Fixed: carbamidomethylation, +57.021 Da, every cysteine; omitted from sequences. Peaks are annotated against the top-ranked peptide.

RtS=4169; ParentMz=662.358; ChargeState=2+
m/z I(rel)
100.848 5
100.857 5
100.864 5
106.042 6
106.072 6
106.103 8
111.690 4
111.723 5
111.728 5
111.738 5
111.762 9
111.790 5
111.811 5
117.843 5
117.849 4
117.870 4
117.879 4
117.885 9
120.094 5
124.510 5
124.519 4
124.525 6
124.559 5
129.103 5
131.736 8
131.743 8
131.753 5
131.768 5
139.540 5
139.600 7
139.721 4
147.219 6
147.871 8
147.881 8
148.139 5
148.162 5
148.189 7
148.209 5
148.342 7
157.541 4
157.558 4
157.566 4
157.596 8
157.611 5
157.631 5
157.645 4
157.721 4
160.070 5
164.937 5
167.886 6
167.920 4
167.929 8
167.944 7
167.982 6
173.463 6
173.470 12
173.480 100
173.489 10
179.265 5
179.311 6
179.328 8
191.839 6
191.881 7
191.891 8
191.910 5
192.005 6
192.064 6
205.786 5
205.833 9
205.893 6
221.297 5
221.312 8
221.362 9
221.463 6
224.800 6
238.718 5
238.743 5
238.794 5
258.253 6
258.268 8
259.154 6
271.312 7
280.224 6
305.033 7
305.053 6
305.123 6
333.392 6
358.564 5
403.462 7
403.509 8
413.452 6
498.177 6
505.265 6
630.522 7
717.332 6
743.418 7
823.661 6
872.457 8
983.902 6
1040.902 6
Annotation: y7+ = 743.418, y8+ +E = 872.457, y9++ +H = 505.265, y1-H2O+ = 129.103
First choice: KSVHEPMPTGIK
Reliability: 90%
Bond coverage: 3 of 11 | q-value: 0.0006 | Protein: ATP synthase subunit alpha (atpA, Q72E02) | Species: Nitratidesulfovibrio vulgaris | Measured neutral mass: 1322.701 Da

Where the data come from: Organism of origin: Nitratidesulfovibrio vulgaris str. Hildenborough. The study examines how the sulfonamide antibiotic sulfamethoxazole (SMX) affects the physiology and proteome of the sulfate-reducing bacterium Nitratidesulfovibrio vulgaris Hildenborough, which transforms SMX anaerobically. Triplicate cultures grown on hydrogen plus acetate with sulfate, with or without 100 µM SMX, and SMX cultures grown with lactate and sulfate were harvested in stationary phase for label-free shotgun proteomics. Conditions of this sample: strain: Hildenborough DSM 644; material: whole cell pellet; treatment: no sulfamethoxazole; dose: 0 µM; medium: hydrogen, acetate, sulfate; time: day 31, late stationary phase; extract: tryptic digest of crude extract. Cleaved with trypsin. These are HCD spectra acquired on Orbitrap Fusion.